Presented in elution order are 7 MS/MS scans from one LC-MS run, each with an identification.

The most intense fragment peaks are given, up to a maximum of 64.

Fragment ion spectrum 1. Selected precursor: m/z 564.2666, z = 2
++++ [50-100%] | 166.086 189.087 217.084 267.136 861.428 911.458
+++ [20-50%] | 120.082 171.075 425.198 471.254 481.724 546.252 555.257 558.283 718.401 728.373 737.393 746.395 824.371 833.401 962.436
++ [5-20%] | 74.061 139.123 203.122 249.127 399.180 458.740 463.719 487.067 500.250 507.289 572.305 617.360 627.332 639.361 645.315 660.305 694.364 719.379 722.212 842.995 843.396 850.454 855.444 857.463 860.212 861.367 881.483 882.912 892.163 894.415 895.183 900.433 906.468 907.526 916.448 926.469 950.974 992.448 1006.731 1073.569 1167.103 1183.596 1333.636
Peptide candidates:
* SESSKEGGVTF [probable, 90%]
Precursor mass error: +3.9 ppm
Interpreted peaks: 74.061 is T immonium; 120.082 is F immonium; 166.086 is y1; 189.087 is a2; 217.084 is b2; 249.127 is y2-18; 267.136 is y2; 481.724 is b10^2+; 555.257 is prec-18^2+; 719.379 is y7-18; 737.393 is y7; 843.396 is b9-18; 894.415 is y9-17; 911.458 is y9; 962.436 is b10

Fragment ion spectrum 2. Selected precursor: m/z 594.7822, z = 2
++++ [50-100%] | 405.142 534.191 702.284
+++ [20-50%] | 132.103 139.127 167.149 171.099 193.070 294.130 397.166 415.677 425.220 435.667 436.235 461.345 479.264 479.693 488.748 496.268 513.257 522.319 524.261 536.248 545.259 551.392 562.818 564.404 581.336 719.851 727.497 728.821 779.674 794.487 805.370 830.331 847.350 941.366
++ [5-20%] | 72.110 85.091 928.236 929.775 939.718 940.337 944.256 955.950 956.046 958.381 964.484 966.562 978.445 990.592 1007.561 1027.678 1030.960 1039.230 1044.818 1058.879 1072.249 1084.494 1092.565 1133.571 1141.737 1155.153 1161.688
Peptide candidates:
* M(+15.99)EQEPAQQVI [secure, 99%]
Precursor mass error: +0.5 ppm
Interpreted peaks: 132.103 is y1; 405.142 is b3; 534.191 is b4; 702.284 is b6; 830.331 is b7; 941.366 is b8-17; 958.381 is b8

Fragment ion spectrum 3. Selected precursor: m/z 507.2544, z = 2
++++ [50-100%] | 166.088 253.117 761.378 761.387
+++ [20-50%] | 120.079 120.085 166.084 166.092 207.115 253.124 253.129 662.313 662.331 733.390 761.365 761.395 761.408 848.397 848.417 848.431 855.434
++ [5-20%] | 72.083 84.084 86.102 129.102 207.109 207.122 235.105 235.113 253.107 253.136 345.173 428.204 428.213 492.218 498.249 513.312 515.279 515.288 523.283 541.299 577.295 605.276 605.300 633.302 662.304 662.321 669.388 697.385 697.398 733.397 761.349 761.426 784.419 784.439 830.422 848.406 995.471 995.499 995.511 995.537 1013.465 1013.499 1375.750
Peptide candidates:
* KESM(+15.99)IGVSF [probable, 90%]
* DM(+15.99)KTLGVSF [outside chance, 10%]
The fragments do not clearly separate these candidates.
Precursor mass error: +4.3 ppm
Interpreted peaks (first sequence): 72.083 is V immonium; 120.079 is F immonium; 166.088 is y1; 235.105 is y2-18; 253.117 is y2; 345.173 is b3; 428.213 is b4-64; 492.218 is b4; 498.249 is prec-18^2+; 541.299 is b5-64; 605.300 is b5; 662.321 is b6; 697.385 is b7-64; 733.390 is a7; 761.387 is b7; 784.419 is b8-64; 830.422 is b8-18; 848.417 is b8; 1013.499 is prec

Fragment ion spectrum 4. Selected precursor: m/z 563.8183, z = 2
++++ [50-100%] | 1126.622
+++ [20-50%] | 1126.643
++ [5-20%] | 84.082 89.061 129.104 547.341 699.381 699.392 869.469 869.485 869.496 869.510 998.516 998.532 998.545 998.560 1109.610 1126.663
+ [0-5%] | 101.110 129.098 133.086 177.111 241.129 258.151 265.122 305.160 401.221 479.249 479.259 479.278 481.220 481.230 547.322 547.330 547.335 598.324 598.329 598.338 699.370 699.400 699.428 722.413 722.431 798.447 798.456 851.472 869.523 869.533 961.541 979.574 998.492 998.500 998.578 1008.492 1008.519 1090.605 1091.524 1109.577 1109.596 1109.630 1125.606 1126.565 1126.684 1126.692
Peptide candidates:
* KEAVTYIRF [probable, 90%]
Precursor mass error: +3.4 ppm
Interpreted peaks: 84.082 is K-17 immonium; 305.160 is y2-17; 598.338 is y4; 699.381 is y5; 798.447 is y6; 851.472 is y7-18; 869.485 is y7; 961.541 is b8; 998.532 is y8; 1126.622 is prec

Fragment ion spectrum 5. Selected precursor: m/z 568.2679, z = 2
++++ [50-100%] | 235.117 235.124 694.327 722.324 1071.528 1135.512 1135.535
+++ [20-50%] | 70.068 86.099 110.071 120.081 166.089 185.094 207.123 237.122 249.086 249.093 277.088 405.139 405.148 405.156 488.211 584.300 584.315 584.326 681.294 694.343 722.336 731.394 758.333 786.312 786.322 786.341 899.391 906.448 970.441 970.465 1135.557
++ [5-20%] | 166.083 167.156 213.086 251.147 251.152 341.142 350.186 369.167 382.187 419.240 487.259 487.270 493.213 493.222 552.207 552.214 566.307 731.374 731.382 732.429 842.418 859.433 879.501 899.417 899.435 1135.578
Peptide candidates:
* M(+15.99)EQFPHLAF [secure, 99%]
Precursor mass error: +3.9 ppm
Interpreted peaks: 70.068 is P immonium; 86.099 is L/I immonium; 110.071 is H immonium; 120.081 is F immonium; 166.089 is y1; 213.086 is b2-64; 237.122 is y2; 249.093 is a2; 277.088 is b2; 382.187 is int(FPH); 405.148 is b3; 419.240 is int(PHLA); 487.270 is y4; 488.211 is b4-64; 552.214 is b4; 584.315 is y5; 722.324 is b6-64; 731.382 is y6; 758.333 is a6; 786.322 is b6; 842.418 is y7-17; 859.433 is y7; 899.417 is b7; 906.448 is b8-64; 970.441 is b8; 970.465 is y8-18

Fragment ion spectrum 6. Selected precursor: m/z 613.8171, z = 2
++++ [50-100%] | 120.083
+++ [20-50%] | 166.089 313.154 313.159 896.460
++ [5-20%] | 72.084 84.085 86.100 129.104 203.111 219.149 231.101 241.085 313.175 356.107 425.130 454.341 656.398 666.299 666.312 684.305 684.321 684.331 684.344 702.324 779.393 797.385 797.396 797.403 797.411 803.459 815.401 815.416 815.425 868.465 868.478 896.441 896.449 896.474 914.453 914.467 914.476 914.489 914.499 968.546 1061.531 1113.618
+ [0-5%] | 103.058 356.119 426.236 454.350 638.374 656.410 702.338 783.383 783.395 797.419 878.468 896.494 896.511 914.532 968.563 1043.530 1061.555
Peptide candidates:
* EEDSKLLVFF [secure, 99%]
Precursor mass error: -2.8 ppm
Interpreted peaks: 120.083 is F immonium; 166.089 is y1; 231.101 is a2; 241.085 is b2-18; 313.154 is y2; 356.107 is b3-18; 454.341 is int(KLLV); 684.321 is b6-18; 702.324 is b6; 797.403 is b7-18; 815.416 is b7; 896.474 is b8-18; 914.489 is b8; 968.546 is y8; 1043.530 is b9-18; 1061.555 is b9

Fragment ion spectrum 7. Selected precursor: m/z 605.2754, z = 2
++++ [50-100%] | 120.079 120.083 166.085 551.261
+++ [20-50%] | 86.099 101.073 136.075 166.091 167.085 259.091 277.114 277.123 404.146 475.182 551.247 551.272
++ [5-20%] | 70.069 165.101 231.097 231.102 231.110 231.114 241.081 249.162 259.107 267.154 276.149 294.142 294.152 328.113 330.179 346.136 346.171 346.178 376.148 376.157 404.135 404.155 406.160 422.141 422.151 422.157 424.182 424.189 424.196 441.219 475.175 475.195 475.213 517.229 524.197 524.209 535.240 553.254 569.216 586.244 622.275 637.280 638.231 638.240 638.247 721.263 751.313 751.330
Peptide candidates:
* EEYLSFFQF [secure, 99%]
Precursor mass error: -2.3 ppm
Interpreted peaks: 86.099 is L/I immonium; 120.079 is F immonium; 136.075 is Y immonium; 166.085 is y1; 231.097 is a2; 241.081 is b2-18; 259.091 is b2; 277.114 is y2-17; 294.142 is y2; 404.146 is b3-18; 422.157 is b3; 424.189 is y3-17; 441.219 is y3; 517.229 is b4-18; 535.240 is b4; 622.275 is b5; 751.330 is b6-18

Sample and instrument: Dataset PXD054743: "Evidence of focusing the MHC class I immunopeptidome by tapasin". Sample source (organism): Homo sapiens. The study asks whether the peptide-editing chaperone tapasin focuses the MHC class I peptide repertoire toward high-affinity ligands. MHC class I peptides were eluted from 721.220 cells engineered to express tapasin and one of three closely related allomorphs: HLA-B*44:02 (tapasin dependent), HLA-B*44:05 (tapasin independent) or HLA-B*44:05 W147A (tapasin dependent). The peptides of each line were fractionated into pools and analysed by mass spectrometry. Recorded for this sample: strain: LCL 721.220; material: B-lymphoblast cell line; genotype: HLA-B*44:05 W147A mutant with tapasin; extract: MHC class I immunoaffinity purified peptides, acid eluted; fraction: 1. The samples were not digested with a protease. The experiment used TripleTOF 5600 as its mass spectrometer.